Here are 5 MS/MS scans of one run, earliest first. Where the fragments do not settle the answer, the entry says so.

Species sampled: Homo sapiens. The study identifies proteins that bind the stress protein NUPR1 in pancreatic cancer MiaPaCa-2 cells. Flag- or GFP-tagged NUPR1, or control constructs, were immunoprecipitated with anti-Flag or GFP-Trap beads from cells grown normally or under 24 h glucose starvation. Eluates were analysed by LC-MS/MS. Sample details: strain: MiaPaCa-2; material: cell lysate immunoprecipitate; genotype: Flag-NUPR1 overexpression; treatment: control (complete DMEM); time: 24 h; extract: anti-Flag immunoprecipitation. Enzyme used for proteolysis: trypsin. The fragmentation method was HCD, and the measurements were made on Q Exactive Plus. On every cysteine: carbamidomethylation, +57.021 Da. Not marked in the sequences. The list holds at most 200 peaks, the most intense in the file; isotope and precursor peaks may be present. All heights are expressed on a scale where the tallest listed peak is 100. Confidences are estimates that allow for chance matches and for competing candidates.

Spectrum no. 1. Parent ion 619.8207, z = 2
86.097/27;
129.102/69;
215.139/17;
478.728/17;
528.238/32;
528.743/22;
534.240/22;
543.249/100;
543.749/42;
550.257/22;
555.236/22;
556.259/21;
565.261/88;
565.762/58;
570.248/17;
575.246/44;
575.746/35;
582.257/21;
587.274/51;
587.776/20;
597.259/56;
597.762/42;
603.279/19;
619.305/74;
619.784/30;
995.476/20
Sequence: no peptide assigned

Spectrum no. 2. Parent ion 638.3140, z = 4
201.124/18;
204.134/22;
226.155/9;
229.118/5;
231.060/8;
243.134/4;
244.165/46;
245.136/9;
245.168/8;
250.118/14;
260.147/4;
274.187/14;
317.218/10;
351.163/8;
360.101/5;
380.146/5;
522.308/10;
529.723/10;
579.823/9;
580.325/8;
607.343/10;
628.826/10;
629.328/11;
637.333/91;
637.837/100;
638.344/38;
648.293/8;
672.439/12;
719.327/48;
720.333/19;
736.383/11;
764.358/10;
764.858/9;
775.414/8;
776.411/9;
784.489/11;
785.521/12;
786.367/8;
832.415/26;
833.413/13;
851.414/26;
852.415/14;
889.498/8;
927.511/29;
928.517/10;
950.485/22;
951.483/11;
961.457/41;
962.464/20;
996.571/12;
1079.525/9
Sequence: unknown

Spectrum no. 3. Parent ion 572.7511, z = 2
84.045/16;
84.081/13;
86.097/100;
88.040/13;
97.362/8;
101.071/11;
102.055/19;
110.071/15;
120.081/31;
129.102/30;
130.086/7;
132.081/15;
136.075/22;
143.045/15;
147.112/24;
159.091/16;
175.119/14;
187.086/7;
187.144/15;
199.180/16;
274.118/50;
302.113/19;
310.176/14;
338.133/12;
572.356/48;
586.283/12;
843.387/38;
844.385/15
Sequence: DWEQFEYK
Match probability: 80%
Also possible: something else - 20%
Peak assignments:
  147.112 y1
  310.176 y2
  586.283 y4
  843.387 y6
  302.113 b2
  129.102 y1-H2O
  130.086 y1-NH3
  88.040 a1
  274.118 a2
  84.045 imm E-H2O
  84.081 imm K-NH3
  101.071 imm Q
  102.055 imm E
  120.081 imm F
  136.075 imm Y
  159.091 imm W
  844.385 y6 13C

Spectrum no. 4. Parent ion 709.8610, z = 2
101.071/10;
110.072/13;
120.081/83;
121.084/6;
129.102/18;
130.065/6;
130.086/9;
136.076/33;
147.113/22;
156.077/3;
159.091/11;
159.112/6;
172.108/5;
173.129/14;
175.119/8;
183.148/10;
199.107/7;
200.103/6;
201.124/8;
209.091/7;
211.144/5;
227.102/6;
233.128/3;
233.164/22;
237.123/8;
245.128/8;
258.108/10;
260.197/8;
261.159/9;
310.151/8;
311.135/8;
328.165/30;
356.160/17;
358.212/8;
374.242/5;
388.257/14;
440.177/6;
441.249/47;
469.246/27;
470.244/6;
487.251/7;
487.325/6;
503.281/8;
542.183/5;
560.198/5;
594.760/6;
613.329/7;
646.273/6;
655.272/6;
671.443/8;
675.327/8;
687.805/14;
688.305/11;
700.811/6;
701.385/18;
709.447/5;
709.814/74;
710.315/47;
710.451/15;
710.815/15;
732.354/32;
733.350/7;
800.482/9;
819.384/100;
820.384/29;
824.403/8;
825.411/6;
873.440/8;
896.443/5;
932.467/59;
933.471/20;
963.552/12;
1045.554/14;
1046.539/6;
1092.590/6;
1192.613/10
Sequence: EPFLLSGGDDGALK
Match probability: 99%
Also possible: n/a
Modifications: none
Molecular formula: C63H99N15O22
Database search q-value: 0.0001
Taxon: Homo sapiens
Peak assignments:
  147.113 y1
  260.197 y2
  388.257 y4
  503.281 y5
  675.327 y7
  732.354 y8
  819.384 y9
  932.467 y10
  1045.554 y11
  1192.613 y12
  227.102 b2
  487.251 b4
  129.102 y1-H2O
  130.086 y1-NH3
  209.091 b2-H2O
  356.160 b3-H2O
  469.246 b4-H2O
  199.107 a2
  173.129 int(LS-CO)
  201.124 int(LS)
  233.164 int(FL-CO)
  245.128 int(PF)
  261.159 int(FL)
  358.212 int(PFL)
  120.081 imm F
  121.084 imm F 13C
  820.384 y9 13C
  933.471 y10 13C
Likely interfering peptide: QAQEYEALLNIK (2+, m/z 710.38): b2 200.103, y3 374.242, y4 487.325, y6 671.443, y7 800.482, y8 963.552, y9 1092.590

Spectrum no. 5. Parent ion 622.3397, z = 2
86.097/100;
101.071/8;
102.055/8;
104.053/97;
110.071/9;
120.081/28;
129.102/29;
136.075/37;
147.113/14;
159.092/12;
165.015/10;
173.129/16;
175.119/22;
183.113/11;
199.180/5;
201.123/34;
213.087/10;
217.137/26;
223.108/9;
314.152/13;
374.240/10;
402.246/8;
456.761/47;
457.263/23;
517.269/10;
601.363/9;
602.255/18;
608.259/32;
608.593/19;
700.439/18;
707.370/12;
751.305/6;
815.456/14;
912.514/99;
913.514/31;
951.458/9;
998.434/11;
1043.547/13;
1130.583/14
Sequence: ISMPDVNLNLK
Match probability: 99%
Also possible: n/a
Modifications: none
Molecular formula: C54H94N14O17S
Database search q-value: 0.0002
Taxon: Homo sapiens
Peak assignments:
  147.113 y1
  374.240 y3
  601.363 y5
  700.439 y6
  815.456 y7
  912.514 y8
  456.761 y8++
  1043.547 y9
  1130.583 y10
  201.123 b2
  129.102 y1-H2O
  183.113 b2-H2O
  314.152 b3-H2O
  173.129 a2
  213.087 int(PD)
  86.097 imm L/I
  104.053 imm M
  457.263 y8++ 13C
  913.514 y8 13C